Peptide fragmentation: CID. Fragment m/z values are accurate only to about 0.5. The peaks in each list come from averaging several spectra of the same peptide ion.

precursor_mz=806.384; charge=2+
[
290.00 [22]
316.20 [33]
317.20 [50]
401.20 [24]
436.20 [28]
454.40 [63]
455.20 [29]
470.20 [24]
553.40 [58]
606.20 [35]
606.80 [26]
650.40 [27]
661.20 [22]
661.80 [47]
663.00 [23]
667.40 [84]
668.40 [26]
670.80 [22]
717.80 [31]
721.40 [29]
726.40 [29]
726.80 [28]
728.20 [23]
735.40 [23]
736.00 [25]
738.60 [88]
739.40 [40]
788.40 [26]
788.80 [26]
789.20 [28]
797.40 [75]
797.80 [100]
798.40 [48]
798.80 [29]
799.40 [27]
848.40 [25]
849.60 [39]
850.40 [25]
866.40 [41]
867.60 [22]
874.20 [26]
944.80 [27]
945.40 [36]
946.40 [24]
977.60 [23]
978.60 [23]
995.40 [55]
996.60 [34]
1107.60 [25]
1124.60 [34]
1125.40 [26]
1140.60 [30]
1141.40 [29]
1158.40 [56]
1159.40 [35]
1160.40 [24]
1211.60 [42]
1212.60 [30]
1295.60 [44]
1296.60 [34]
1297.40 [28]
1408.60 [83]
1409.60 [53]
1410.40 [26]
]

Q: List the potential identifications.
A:
#1 AAEESEEQANVHLGK - 99%

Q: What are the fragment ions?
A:
738.60 → y7
667.40 → y6
1408.60 → b13
797.40 → p-H2O++
454.40 → y4
553.40 → y5
1158.40 → b11
995.40 → y9
1409.60 → b13 iso1
317.20 → y3
1295.60 → b12
1211.60 → y11
866.40 → y8
739.40 → y7 iso1
945.40 → b9
606.20 → y11++
1159.40 → b11 iso1
1124.60 → y10
996.60 → y9 iso1
1296.60 → b12 iso1
1212.60 → y11 iso1
721.40 → y7-NH3
726.40 → y13-H2O++
436.20 → y4-H2O
650.40 → y6-NH3
668.40 → y6 iso1
1125.40 → y10 iso1
1107.60 → y10-NH3
401.20 → b4
946.40 → b9 iso1
470.20 → b5-H2O
735.40 → y13++
978.60 → y9-NH3
977.60 → y9-H2O
728.20 → b7-H2O
867.60 → y8 iso1
670.80 → y12++